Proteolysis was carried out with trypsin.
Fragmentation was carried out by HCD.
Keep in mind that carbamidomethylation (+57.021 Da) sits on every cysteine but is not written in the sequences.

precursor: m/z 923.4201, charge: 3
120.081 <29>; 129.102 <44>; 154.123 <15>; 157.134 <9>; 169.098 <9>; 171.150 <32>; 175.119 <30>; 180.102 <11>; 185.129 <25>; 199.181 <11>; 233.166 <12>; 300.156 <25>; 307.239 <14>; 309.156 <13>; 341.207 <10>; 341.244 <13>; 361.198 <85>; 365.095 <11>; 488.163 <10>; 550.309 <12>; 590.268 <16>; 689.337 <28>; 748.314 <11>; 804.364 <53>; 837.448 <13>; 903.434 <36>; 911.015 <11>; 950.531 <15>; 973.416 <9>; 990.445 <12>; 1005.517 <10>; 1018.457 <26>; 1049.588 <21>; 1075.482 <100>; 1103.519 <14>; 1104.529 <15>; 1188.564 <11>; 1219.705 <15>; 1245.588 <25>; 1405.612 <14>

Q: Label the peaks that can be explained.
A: y1 175.119; y2 361.198; y4 590.268; y5 689.337; y6 804.364; y7 903.434; y8 1018.457; y9 1075.482; y10 1188.564; y11 1245.588; y12 1405.612; b6 748.314; b8 990.445; b9 1103.519; b8-NH3 973.416; a2 233.166; internal M[+15.9949]CG 365.095; internal DENE 488.163; imm. F 120.081; b9 M+1 1104.529

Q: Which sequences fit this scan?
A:
  IFDENELELLM[+15.9949]CGLGDVDVNDWR | 99%

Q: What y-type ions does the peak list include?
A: y1, y2, y4, y5, y6, y7, y8, y9, y10, y11 and y12.

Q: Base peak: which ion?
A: The peak at m/z 1075.482 belongs to y9, i.e. the last 9 residues (GDVDVNDWR), charge 1+.

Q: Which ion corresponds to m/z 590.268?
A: For m/z 590.268, the assignment is y4: the last 4 residues (NDWR), charge 1+.

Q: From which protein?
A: E3 ubiquitin-protein ligase NEDD4 (Nedd4, P46935), residues 754 to 776 (not unique: other genes encoding it, 1).